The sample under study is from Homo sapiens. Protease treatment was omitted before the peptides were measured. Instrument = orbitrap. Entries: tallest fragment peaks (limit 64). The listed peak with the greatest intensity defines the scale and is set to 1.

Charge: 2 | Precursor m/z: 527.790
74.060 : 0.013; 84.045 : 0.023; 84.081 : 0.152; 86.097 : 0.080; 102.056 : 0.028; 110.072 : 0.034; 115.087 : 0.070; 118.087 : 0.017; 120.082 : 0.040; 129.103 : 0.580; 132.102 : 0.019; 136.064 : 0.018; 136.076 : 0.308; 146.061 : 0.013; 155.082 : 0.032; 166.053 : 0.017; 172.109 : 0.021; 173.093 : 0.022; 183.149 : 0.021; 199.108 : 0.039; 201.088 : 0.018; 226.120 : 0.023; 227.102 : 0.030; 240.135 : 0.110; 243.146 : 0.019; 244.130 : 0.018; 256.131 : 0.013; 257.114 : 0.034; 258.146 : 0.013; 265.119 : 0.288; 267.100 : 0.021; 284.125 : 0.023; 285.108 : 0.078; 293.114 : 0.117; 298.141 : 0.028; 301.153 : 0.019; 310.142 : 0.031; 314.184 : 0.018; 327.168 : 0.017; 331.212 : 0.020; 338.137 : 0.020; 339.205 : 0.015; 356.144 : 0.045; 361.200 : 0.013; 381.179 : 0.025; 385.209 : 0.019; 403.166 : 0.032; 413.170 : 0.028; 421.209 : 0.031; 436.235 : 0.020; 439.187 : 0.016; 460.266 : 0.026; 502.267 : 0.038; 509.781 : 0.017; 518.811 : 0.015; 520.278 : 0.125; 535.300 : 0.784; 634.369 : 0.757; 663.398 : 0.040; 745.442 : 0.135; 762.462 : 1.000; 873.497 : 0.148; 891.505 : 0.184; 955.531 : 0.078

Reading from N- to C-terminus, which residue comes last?
Valine, i.e. V.

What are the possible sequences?
* YEKVGFRGV (0.99)

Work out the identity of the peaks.
762.462 y7 | 535.300 y5 | 634.369 y6 | 136.076 Y immonium | 265.119 a2 | 891.505 y8 | 84.081 K-NH3 immonium | 873.497 y8-H2O | 745.442 y7-NH3 | 520.278 b4 | 293.114 b2 | 240.135 internal EK-H2O | 120.082 F immonium | 502.267 b4-H2O | 421.209 b3 | 102.056 E immonium | 460.266 y4-H2O | 84.045 E-H2O immonium | 331.212 y3 | 314.184 y3-NH3 | 118.087 y1 | 361.200 internal GFR | 258.146 internal EK

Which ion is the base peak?
Ion: y7. m/z: 762.462. Corresponds to the last 7 residues (KVGFRGV), charge 1+.